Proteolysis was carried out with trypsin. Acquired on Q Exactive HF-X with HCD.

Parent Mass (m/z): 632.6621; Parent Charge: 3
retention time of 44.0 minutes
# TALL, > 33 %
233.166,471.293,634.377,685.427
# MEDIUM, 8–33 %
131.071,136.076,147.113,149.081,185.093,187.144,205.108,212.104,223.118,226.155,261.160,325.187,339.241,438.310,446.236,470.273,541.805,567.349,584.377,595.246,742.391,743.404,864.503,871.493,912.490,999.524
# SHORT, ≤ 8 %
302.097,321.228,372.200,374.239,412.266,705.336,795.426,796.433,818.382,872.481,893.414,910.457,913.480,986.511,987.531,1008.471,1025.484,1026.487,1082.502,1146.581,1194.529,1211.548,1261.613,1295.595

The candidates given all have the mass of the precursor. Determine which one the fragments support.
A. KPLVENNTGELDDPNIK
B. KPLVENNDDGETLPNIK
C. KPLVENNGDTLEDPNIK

The answer is B. Tally of matched b and y ions: 8 for A, 16 for B and 8 for C.

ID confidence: 0.99
Matched peaks: 147.113 (y1); 226.155 (b2); 302.097 (int(DGE)); 321.228 (b3-18); 325.187 (int(LPN)); 339.241 (b3); 374.239 (y3); 438.310 (b4); 471.293 (y4); 567.349 (b5); 584.377 (y5); 685.427 (y6); 795.426 (b7); 871.493 (y8); 910.457 (b8); 986.511 (y9); 1008.471 (b9-17); 1025.484 (b9); 1026.487 (b9 isotope); 1082.502 (b10); 1194.529 (b11-17); 1211.548 (b11); 1295.595 (b12-17)